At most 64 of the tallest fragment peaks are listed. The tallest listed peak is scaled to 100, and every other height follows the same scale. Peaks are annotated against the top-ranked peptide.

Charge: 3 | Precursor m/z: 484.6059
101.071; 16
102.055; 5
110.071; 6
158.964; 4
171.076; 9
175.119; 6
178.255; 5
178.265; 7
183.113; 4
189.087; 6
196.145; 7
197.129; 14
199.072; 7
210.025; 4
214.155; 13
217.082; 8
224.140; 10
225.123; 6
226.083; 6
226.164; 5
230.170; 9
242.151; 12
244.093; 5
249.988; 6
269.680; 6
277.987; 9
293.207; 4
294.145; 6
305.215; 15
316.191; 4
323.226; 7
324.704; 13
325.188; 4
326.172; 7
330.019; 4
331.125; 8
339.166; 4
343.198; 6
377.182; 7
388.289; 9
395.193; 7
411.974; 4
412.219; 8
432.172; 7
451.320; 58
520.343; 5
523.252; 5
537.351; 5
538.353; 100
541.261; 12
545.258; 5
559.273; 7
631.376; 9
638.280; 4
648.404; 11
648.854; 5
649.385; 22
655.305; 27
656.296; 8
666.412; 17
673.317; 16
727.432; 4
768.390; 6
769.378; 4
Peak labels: a1 = 101.071, E immonium = 102.055, internal-TS-H2O = 171.076, internal-TS = 189.087, internal-SE-H2O = 199.072, a2 = 214.155, internal-SE = 217.082, b2-H2O = 224.140, b2-NH3 = 225.123, internal-EN-H2O = 226.083, y1++ = 226.164, b2 = 242.151, internal-EN = 244.093, y2++ = 269.680, tag ion = 305.215, y3-H2O++ = 324.704, b3-H2O = 325.188, b3-NH3 = 326.172, internal-SEN = 331.125, b3 = 343.198, b4-H2O = 412.219, internal-TSEN = 432.172, y1 = 451.320, y2-H2O = 520.343, y2 = 538.353, b5-H2O = 541.261, b5 = 559.273, y3-H2O = 648.404, y3-NH3 = 649.385, b6-H2O = 655.305, b6-NH3 = 656.296, y3 = 666.412, b6 = 673.317, b7-H2O = 768.390, b7-NH3 = 769.378
Matches:
1) QLTSENLQSK(tmtpro) (high, 99%)
Modified residues: a TMTpro tag on K10 | Elemental formula: C55[13C]7H107N15[15N]2O22 | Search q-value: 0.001 | From protein: Electron transfer flavoprotein-ubiquinone oxidoreductase, mitochondrial (Etfdh, Q921G7) | Protein positions: 416-425 | Protein's organism: Mus musculus

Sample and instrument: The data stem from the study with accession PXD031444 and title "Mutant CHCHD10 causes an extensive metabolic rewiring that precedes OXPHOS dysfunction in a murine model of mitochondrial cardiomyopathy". Organism(s): Mus musculus. Conditions of this sample: material: heart. Digestion: trypsin. Note that the data were acquired on Orbitrap Fusion Lumos with HCD fragmentation.